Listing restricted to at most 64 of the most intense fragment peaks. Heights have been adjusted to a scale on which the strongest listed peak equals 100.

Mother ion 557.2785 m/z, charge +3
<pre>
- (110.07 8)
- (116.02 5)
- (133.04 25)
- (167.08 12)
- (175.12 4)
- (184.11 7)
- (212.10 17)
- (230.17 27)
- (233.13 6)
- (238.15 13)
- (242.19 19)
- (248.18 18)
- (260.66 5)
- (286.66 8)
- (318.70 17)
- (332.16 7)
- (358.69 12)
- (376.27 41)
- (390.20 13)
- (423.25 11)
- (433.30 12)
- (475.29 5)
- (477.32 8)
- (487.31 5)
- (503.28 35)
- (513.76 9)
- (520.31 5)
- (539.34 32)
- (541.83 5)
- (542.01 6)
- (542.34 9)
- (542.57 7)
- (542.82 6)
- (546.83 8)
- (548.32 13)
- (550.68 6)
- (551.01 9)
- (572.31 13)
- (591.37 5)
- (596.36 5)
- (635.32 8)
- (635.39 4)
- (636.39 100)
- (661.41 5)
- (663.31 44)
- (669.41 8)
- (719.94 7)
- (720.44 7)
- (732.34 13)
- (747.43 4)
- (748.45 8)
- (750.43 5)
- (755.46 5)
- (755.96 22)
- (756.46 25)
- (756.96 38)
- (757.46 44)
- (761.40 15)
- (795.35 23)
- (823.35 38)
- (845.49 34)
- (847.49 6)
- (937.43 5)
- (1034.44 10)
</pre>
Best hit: [+229.1629]-C[+57.0215]IC[+57.0215]C[+57.0215]PNPYK[+229.1629] - 99%
Chemical formula: C66[13C]8H118N16[15N]2O19S3
Theoretical neutral mass: 1668.8192 Da
Intensity explained: 45%
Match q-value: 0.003
Taxon: Chaetomium thermophilum
Specificity: one end was not made by the enzyme
Residues whose order the peaks leave open: none
Assignments: 636.39 [y3], 663.31 [b3], 376.27 [y1], 823.35 [b4], 503.28 [b2], 539.34 [y2], 230.17 [tag ion], 133.04 [immonium C(cam)], 795.35 [a4], 318.70 [y3 2+], 390.20 [b1], 1034.44 [b6], 635.32 [a3], 847.49 [y5], 750.43 [y4], 475.29 [a2]

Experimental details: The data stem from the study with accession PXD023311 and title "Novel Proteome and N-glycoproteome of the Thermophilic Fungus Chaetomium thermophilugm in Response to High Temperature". Sample organism: Thermochaetoides thermophila. Cleaved with trypsin. Data were collected with HCD fragmentation on Q Exactive Plus.